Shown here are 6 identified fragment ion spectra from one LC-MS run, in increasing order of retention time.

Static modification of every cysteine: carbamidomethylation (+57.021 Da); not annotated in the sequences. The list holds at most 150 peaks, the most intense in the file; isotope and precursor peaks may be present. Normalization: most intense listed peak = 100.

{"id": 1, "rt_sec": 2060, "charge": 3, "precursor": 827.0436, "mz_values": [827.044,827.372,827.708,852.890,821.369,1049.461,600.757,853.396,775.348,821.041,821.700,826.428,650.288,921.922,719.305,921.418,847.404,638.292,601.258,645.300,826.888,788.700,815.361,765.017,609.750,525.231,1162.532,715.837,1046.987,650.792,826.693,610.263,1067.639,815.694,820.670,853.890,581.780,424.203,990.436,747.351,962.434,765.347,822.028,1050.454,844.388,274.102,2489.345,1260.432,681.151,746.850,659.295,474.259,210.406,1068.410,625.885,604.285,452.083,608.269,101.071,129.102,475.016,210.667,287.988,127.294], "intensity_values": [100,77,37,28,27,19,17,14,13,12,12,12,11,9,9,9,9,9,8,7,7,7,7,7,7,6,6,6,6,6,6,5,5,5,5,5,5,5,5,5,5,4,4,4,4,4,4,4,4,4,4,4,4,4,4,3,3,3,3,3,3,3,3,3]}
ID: DASLNHHPDGSSVLSDKDNNNSR
Estimated probability: 99%
Next best: -
Modifications: none
Precursor mass error: -1.2 ppm
Bond coverage: 13 of 22
Assigned peaks: 274.102 = b3; 424.203 = y7²⁺; 525.231 = y9²⁺; 581.780 = y10²⁺; 600.757 = b12-H2O²⁺; 601.258 = b12-H2O²⁺+i; 604.285 = y5; 609.750 = b12²⁺; 638.292 = b6; 650.288 = b13-H2O²⁺; 650.792 = b13-H2O²⁺+i; 659.295 = b13²⁺; 715.837 = b14²⁺; 719.305 = y6; 746.850 = y14²⁺; 747.351 = a7; 775.348 = b7; 788.700 = y22³⁺; 821.041 = prec-H2O³⁺; 821.369 = prec-NH3³⁺; 821.700 = prec-NH3³⁺+i; 822.028 = prec-NH3³⁺+2i; 827.044 = prec³⁺; 827.372 = prec³⁺+i; 827.708 = prec³⁺+2i; 844.388 = y16-NH3²⁺; 847.404 = y7; 852.890 = y16²⁺; 853.396 = y16²⁺+i; 853.890 = y16²⁺+2i; 921.418 = y17²⁺; 921.922 = y17²⁺+i; 962.434 = y8; 1046.987 = y19²⁺; 1049.461 = y9; 1162.532 = y10

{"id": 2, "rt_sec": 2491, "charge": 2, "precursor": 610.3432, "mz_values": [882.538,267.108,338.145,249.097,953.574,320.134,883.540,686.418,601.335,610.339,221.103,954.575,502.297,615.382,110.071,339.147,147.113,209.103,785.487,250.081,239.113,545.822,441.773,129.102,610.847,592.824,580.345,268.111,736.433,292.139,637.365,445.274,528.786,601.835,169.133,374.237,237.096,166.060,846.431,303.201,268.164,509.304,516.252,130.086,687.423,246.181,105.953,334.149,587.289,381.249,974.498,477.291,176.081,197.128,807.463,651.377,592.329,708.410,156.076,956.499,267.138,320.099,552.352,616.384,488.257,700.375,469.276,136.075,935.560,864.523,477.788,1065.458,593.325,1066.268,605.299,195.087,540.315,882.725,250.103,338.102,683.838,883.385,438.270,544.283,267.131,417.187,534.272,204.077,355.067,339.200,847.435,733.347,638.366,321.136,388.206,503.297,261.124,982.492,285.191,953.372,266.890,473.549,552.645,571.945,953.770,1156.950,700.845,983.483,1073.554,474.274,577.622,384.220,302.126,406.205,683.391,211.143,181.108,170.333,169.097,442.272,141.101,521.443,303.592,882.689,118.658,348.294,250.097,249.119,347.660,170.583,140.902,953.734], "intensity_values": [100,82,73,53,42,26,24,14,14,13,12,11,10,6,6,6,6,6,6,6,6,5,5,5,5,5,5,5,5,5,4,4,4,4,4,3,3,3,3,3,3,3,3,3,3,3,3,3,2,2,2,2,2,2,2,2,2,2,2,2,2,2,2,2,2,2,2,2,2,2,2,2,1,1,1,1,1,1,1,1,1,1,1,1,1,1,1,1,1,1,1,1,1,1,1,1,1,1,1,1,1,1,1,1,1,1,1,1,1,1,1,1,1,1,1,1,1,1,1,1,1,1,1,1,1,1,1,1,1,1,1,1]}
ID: EHAPVALGAAGVK
Estimated probability: 99%
Next best: -
Modifications: none
Precursor mass error: -0.2 ppm
Bond coverage: 12 of 12
Assigned peaks: 110.071 = H immonium; 129.102 = y1-H2O; 130.086 = y1-NH3; 141.101 = int(AP-CO); 147.113 = y1; 169.097 = int(AP); 169.133 = int(PV-CO); 181.108 = int(HA-CO); 197.128 = int(PV); 209.103 = int(HA); 239.113 = a2; 246.181 = y2; 249.097 = b2-H2O; 267.108 = b2; 268.111 = b2+i; 268.164 = int(APV); 285.191 = y3-H2O; 303.201 = y3; 320.134 = b3-H2O; 321.136 = b3-H2O+i; 338.145 = b3; 339.147 = b3+i; 339.200 = int(APVA); 374.237 = y4; 381.249 = int(PVAL); 388.206 = b8²⁺; 417.187 = b4-H2O; 438.270 = int(PVALG); 441.773 = y10²⁺; 442.272 = y10²⁺+i; 445.274 = y5; 477.291 = y11²⁺; 477.788 = y11²⁺+i; 502.297 = y6; 503.297 = y6+i; 509.304 = int(PVALGA); 516.252 = b5-H2O; 534.272 = b5; 545.822 = y12²⁺; 587.289 = b6-H2O; 601.335 = prec-H2O²⁺; 601.835 = prec-H2O²⁺+i; 605.299 = b6; 610.339 = prec²⁺; 615.382 = y7; 616.384 = y7+i; 686.418 = y8; 687.423 = y8+i; 700.375 = b7-H2O; 785.487 = y9; 882.538 = y10; 953.574 = y11; 954.575 = y11+i; 956.499 = b11-H2O; 974.498 = b11

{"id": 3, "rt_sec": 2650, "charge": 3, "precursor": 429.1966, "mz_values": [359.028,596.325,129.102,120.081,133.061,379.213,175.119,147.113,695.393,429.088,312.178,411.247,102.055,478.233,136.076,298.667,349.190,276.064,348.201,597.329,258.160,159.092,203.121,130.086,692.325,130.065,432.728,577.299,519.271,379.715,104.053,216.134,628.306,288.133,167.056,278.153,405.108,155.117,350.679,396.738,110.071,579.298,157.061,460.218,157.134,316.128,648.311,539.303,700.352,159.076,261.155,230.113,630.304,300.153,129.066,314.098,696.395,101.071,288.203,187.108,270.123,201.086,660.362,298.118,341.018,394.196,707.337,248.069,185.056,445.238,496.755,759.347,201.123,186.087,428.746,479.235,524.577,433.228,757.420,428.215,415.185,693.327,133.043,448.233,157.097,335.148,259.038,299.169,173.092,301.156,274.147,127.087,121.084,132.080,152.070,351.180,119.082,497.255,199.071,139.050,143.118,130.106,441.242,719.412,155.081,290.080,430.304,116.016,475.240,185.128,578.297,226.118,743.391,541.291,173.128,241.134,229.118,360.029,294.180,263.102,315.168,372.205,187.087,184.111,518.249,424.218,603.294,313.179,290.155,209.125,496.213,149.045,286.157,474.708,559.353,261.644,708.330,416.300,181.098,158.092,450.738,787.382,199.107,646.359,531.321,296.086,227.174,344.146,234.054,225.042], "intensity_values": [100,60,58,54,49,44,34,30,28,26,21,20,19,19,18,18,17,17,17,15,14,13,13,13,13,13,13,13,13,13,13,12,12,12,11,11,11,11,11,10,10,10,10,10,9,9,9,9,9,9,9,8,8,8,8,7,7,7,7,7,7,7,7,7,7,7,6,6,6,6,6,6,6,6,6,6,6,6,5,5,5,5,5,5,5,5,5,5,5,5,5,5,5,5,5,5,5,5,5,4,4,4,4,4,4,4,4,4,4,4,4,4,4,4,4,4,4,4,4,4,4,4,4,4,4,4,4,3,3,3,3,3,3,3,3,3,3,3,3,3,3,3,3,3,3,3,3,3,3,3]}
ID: DCEWVGQVHR
Estimated probability: 99%
Next best: -
Modifications: only the fixed ones
Precursor mass error: +0.8 ppm
Bond coverage: 8 of 9
Assigned peaks: 101.071 = Q immonium; 102.055 = E immonium; 110.071 = H immonium; 133.043 = C(cam) immonium; 158.092 = y1-NH3; 159.092 = W immonium; 175.119 = y1; 248.069 = a2; 261.644 = y4-NH3²⁺; 276.064 = b2; 290.155 = y5-NH3²⁺; 298.667 = y5²⁺; 299.169 = y5²⁺+i; 312.178 = y2; 313.179 = y2+i; 348.201 = y6²⁺; 405.108 = b3; 411.247 = y3; 432.728 = y7-NH3²⁺; 433.228 = y7-NH3²⁺+i; 441.242 = y7²⁺; 496.755 = y8-H2O²⁺; 497.255 = y8-H2O²⁺+i; 539.303 = y4; 579.298 = y5-NH3; 596.325 = y5; 597.329 = y5+i; 695.393 = y6; 696.395 = y6+i

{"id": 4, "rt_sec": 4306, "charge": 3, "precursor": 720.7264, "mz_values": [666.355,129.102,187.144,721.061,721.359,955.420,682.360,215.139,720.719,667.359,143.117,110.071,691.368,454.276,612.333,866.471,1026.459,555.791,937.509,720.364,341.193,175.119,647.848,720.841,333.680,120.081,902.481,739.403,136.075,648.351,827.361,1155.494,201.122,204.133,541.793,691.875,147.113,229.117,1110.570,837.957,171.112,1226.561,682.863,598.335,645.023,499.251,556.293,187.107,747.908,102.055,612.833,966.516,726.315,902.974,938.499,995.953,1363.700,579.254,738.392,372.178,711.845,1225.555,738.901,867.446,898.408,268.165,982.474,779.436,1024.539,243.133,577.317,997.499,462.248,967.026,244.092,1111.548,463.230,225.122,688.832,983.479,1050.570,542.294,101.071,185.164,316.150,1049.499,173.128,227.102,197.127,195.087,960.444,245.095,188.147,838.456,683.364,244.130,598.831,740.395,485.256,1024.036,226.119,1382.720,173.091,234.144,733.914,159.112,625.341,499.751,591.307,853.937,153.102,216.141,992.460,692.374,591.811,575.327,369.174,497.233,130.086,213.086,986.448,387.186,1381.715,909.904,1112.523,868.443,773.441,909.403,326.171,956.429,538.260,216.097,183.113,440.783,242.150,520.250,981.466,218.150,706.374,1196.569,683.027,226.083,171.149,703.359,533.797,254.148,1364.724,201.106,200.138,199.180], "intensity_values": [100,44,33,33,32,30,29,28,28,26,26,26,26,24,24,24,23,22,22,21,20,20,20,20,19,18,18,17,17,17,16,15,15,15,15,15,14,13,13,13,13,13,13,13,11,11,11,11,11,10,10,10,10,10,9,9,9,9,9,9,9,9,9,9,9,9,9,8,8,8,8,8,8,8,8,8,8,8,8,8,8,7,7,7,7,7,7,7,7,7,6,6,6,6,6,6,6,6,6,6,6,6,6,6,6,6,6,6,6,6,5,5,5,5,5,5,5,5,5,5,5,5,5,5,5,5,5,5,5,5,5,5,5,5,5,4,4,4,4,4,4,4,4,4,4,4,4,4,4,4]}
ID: LDKEERPEILASIPDIHGK
Estimated probability: 99%
Next best: -
Modifications: none
Precursor mass error: -0.6 ppm
Bond coverage: 15 of 18
Assigned peaks: 102.055 = E immonium; 110.071 = H immonium; 129.102 = y1-H2O; 130.086 = y1-NH3; 147.113 = y1; 187.107 = y2-NH3; 195.087 = int(HG); 201.122 = a2; 204.133 = y2; 213.086 = int(PD); 215.139 = int(EI-CO); 216.141 = int(EI-CO)+i; 225.122 = int(EI-H2O); 227.102 = int(PE); 229.117 = b2; 243.133 = int(EI); 244.130 = int(DK); 326.171 = int(IPD); 333.680 = y6²⁺; 341.193 = y3; 369.174 = int(KEE-H2O); 387.186 = int(KEE); 454.276 = y4; 463.230 = int(PDIH); 499.251 = b8²⁺; 499.751 = b8²⁺+i; 520.250 = int(PDIHG); 555.791 = b9²⁺; 556.293 = b9²⁺+i; 612.333 = b10²⁺; 612.833 = b10²⁺+i; 647.848 = b11²⁺; 648.351 = b11²⁺+i; 666.355 = y6; 667.359 = y6+i; 682.360 = b12-H2O²⁺; 682.863 = b12-H2O²⁺+i; 683.027 = y18³⁺; 683.364 = y18³⁺+i; 691.368 = b12²⁺; 691.875 = b12²⁺+i; 692.374 = b12²⁺+2i; 720.719 = prec³⁺; 739.403 = b13-NH3²⁺; 747.908 = b13²⁺; 773.441 = y14²⁺; 779.436 = y7; 837.957 = y15²⁺; 838.456 = y15²⁺+i; 853.937 = b15²⁺; 866.471 = y8; 902.481 = y16²⁺; 937.509 = y9; 966.516 = y17²⁺; 967.026 = y17²⁺+i; 997.499 = b8; 1024.036 = y18²⁺; 1024.539 = y18²⁺+i; 1110.570 = b9; 1363.700 = b12-H2O; 1381.715 = b12; 1382.720 = b12+i

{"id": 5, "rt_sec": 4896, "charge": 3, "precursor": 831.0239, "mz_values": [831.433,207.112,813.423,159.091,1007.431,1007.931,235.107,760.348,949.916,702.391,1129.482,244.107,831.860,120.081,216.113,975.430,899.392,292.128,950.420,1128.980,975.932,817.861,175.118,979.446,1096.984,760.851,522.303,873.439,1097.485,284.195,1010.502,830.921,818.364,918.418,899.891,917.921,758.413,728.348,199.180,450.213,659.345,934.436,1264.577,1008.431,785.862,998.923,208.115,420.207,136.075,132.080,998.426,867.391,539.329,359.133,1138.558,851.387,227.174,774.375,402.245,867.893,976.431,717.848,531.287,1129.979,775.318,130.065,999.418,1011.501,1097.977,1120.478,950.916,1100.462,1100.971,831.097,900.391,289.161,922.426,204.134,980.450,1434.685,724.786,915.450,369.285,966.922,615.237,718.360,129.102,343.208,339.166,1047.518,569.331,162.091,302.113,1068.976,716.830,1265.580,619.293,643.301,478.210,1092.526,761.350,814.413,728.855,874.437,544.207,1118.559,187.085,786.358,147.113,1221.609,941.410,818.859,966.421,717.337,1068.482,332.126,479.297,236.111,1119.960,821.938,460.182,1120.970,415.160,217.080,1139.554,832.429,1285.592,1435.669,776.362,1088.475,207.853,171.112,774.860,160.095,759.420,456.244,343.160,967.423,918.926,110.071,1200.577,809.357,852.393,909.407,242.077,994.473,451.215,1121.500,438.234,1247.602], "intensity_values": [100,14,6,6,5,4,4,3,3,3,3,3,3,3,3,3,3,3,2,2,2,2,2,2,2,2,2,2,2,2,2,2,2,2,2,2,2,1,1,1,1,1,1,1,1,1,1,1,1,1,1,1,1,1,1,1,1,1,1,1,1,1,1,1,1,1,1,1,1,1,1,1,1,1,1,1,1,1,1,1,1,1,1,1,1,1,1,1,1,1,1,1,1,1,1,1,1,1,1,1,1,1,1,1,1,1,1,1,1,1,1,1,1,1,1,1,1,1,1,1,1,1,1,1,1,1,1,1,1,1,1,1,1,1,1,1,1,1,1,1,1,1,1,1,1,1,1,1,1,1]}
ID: SFGWDTYDSFM[+15.9949]QHDVQELNR
Estimated probability: 99%
Next best: -
Modifications: oxidation on M11
Precursor mass error: -1.9 ppm
Bond coverage: 18 of 19
Assigned peaks: 110.071 = H immonium; 120.081 = F immonium; 136.075 = Y immonium; 159.091 = W immonium; 160.095 = W immonium+i; 175.118 = y1; 207.112 = a2; 208.115 = a2+i; 216.113 = int(GW-CO); 217.080 = int(DT); 235.107 = b2; 236.111 = b2+i; 244.107 = int(GW); 289.161 = y2; 292.128 = b3; 302.113 = int(WD); 343.160 = int(DVQ); 359.133 = int(GWD); 402.245 = y3; 450.213 = a4; 451.215 = a4+i; 460.182 = int(GWDT); 478.210 = b4; 531.287 = y4; 643.301 = y10²⁺; 659.345 = y5; 716.830 = y11²⁺; 717.337 = y11²⁺+i; 728.348 = y12-CH4SO²⁺; 728.855 = y12-CH4SO²⁺+i; 758.413 = y6; 759.420 = y6+i; 760.348 = y12²⁺; 760.851 = y12²⁺+i; 761.350 = y12²⁺+2i; 785.862 = y13-CH4SO²⁺; 786.358 = y13-CH4SO²⁺+i; 817.861 = y13²⁺; 818.364 = y13²⁺+i; 818.859 = y13²⁺+2i; 867.391 = y14-CH4SO²⁺; 867.893 = y14-CH4SO²⁺+i; 873.439 = y7; 874.437 = y7+i; 899.392 = y14²⁺; 899.891 = y14²⁺+i; 900.391 = y14²⁺+2i; 917.921 = y15-CH4SO²⁺; 918.418 = y15-CH4SO²⁺+i; 918.926 = y15-CH4SO²⁺+2i; 941.410 = y15-NH3²⁺; 949.916 = y15²⁺; 950.420 = y15²⁺+i; 950.916 = y15²⁺+2i; 975.430 = y16-CH4SO²⁺; 975.932 = y16-CH4SO²⁺+i; 976.431 = y16-CH4SO²⁺+2i; 998.426 = y16-H2O²⁺; 998.923 = y16-H2O²⁺+i; 999.418 = y16-H2O²⁺+2i; 1007.431 = y16²⁺; 1007.931 = y16²⁺+i; 1008.431 = y16²⁺+2i; 1010.502 = y8; 1011.501 = y8+i; 1096.984 = y18-CH4SO²⁺; 1097.485 = y18-CH4SO²⁺+i; 1100.462 = y17²⁺; 1100.971 = y17²⁺+i; 1128.980 = y18²⁺; 1129.482 = y18²⁺+i; 1129.979 = y18²⁺+2i; 1138.558 = y9; 1139.554 = y9+i; 1285.592 = y10
Likely interfering peptide: ILGLGDLGAGGM[+15.9949]GISEGK, charge 2, m/z 830.93; its peaks: 147.113 = y1; 204.134 = y2; 227.174 = b2; 284.195 = b3; 420.207 = y4; 569.331 = b6; 851.387 = y9; 922.426 = y10; 979.446 = y11; 1092.526 = y12; 1264.577 = y14; 1434.685 = y16

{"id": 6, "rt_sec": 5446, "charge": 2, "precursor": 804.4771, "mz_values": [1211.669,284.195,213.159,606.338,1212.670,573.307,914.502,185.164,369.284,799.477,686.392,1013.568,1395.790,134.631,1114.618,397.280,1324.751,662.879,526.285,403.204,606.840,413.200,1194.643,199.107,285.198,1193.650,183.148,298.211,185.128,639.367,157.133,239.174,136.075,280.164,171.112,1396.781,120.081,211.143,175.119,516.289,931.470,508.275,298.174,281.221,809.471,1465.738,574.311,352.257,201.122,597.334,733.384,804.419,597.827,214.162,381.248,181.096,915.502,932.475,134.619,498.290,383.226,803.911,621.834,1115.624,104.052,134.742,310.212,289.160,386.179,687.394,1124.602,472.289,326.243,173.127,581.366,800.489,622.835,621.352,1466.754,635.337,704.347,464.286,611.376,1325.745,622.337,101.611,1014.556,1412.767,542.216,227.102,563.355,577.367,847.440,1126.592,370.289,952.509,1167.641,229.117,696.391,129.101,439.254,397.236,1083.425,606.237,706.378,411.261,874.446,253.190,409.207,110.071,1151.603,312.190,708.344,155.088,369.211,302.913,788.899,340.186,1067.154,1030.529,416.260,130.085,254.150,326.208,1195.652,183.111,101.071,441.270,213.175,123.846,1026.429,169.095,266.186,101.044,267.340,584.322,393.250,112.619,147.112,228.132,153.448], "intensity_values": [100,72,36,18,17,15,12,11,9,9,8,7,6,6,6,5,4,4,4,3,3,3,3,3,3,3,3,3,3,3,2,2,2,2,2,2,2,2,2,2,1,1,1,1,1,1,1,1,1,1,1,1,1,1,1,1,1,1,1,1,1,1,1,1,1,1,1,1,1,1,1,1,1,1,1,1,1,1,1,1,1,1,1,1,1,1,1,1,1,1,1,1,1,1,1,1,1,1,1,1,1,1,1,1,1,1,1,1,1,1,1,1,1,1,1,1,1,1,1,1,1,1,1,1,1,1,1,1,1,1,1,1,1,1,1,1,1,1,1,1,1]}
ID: VLALPTVDLIGINNR
Estimated probability: 99%
Next best: -
Modifications: none
Precursor mass error: -0.6 ppm
Bond coverage: 13 of 14
Assigned peaks: 157.133 = int(LA-CO); 171.112 = int(IG); 173.127 = int(TV-CO); 175.119 = y1; 181.096 = int(PT-H2O); 183.111 = int(TV-H2O); 183.148 = int(LP-CO); 185.128 = int(LA); 185.164 = a2; 199.107 = int(PT); 201.122 = int(TV); 211.143 = int(LP); 213.159 = b2; 214.162 = b2+i; 228.132 = int(IN); 229.117 = int(DL); 266.186 = b3-H2O; 280.164 = int(PTV-H2O); 284.195 = b3; 285.198 = b3+i; 289.160 = y2; 298.174 = int(PTV); 298.211 = int(LAL); 312.190 = int(LPT); 369.284 = a4; 370.289 = a4+i; 383.226 = int(ALPT); 386.179 = y3-NH3; 397.280 = b4; 403.204 = y3; 411.261 = int(LPTV); 413.200 = int(PTVD); 441.270 = int(VDLI); 516.289 = y4; 526.285 = int(PTVDL); 573.307 = y5; 574.311 = y5+i; 577.367 = b6-H2O; 597.334 = y11-H2O²⁺; 597.827 = y11-NH3²⁺; 606.338 = y11²⁺; 606.840 = y11²⁺+i; 639.367 = int(PTVDLI); 662.879 = y12²⁺; 686.392 = y6; 687.394 = y6+i; 799.477 = y7; 809.471 = b8; 914.502 = y8; 915.502 = y8+i; 1013.568 = y9; 1114.618 = y10; 1115.624 = y10+i; 1193.650 = y11-H2O; 1194.643 = y11-NH3; 1195.652 = y11-NH3+i; 1211.669 = y11; 1212.670 = y11+i; 1324.751 = y12; 1325.745 = y12+i; 1395.790 = y13

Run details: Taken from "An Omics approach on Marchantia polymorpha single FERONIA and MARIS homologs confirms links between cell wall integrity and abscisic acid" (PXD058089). The sample comes from Marchantia polymorpha. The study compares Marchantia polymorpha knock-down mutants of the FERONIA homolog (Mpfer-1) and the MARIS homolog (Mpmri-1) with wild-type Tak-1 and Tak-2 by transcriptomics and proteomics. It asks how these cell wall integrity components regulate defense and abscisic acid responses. Experimental condition: run type: fraction series; material: thallus with rhizoids; pooled conditions: Tak-1, Tak-2, Mpfer-1, Mpmri-1; extract: strong cation exchange fractionation; fraction: SCX fraction 8. For digestion, trypsin was used. The fragmentation method was HCD, and the measurements were made on Q Exactive Plus.